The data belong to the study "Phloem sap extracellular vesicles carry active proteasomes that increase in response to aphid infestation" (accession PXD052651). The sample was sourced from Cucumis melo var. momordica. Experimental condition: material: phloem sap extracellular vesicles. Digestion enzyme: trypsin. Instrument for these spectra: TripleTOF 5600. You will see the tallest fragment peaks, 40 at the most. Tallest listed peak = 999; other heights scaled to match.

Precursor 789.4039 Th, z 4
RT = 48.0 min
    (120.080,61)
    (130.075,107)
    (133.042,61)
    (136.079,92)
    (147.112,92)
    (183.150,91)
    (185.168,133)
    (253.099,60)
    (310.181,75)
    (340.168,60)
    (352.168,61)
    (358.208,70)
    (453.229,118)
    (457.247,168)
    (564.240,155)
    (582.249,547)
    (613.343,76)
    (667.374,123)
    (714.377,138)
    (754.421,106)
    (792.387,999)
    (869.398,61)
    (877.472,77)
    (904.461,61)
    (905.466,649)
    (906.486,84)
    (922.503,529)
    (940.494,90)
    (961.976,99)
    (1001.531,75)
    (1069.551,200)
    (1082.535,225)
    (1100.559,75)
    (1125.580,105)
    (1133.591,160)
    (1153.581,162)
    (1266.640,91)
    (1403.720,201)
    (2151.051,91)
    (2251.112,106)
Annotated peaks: 147.112 = y1 +K; 310.181 = y2 +Y; 457.247 = y3 +F; 667.374 = y5 +PI; 754.421 = y6 +S; 922.503 = y8 +PA; 1082.535 = y9 +C[+57.0215]; 1153.581 = y10 +A; 1266.640 = y11 +L; 1403.720 = y12 +H; 904.461 = y15 2+ +QIY; 961.976 = y16 2+ +D; 2151.051 = y18 +EV; 1125.580 = y19 2+ +V; 352.168 = b3 +HDV; 582.249 = b5 +TE; 792.387 = b7 +PL; 905.466 = b8 +L; 1133.591 = b10 +VE; 1001.531 = b17 2+; 564.240 = b5-H2O; 877.472 = a8; 120.080 = imm(F); 133.042 = imm(C(cam))
Possible sequences:
* HDVTEPLLVEVDQIYHLAC[+57.0215]PASPIFYK: 99%
Chemical formula: C146H220N34O42S | Calculated mass: 3153.5845 Da | Error: +0.6 ppm | Explained intensity: 76% | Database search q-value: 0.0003 | Measured neutral mass: 3153.586 Da | Order not shown by the fragments: H1-V3, T4-E5, P6-L7, Q13-Y15, P20-A21, P23-I24